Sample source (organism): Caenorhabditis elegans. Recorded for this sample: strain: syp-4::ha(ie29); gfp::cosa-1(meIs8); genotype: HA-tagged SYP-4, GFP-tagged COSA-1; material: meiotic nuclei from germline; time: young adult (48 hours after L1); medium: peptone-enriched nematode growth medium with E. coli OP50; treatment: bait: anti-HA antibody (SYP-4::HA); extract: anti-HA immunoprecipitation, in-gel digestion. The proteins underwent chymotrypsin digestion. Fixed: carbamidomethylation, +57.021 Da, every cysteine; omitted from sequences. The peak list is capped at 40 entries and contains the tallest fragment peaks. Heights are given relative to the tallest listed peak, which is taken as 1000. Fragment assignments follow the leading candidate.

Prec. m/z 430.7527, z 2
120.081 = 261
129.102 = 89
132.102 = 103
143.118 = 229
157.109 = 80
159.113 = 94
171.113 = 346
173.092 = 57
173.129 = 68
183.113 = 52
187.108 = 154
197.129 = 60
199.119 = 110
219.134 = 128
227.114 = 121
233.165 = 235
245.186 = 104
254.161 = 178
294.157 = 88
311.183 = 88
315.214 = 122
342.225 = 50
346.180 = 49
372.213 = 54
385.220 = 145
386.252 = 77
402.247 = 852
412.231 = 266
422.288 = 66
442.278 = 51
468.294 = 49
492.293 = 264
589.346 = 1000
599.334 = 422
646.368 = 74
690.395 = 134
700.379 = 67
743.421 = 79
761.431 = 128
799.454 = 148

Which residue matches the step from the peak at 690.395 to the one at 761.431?
Taking the difference yields 71.036, in agreement with alanine (A), residue mass 71.037.

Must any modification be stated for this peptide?
No modification to report.

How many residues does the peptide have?
The peptide is 8 residues long.

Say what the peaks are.
- 120.081: imm F
- 143.118: a2
- 171.113: b2
- 311.183: int. PGR
- 372.213: y7-H2O^2
- 412.231: int. TPGR
- 492.293: y4
- 589.346: y5
- 690.395: y6
- 743.421: y7-H2O
- 761.431: y7

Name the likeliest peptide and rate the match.
VATPGRLF 99%

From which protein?
Probable ATP-dependent RNA helicase DDX55 homolog (ZK512.2, P34640), residues 136 to 143; it is shared, with other genes numbering 1.

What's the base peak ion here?
The peak at m/z 589.346 is the ion y5, which here means the last 5 residues (PGRLF), charge 1+.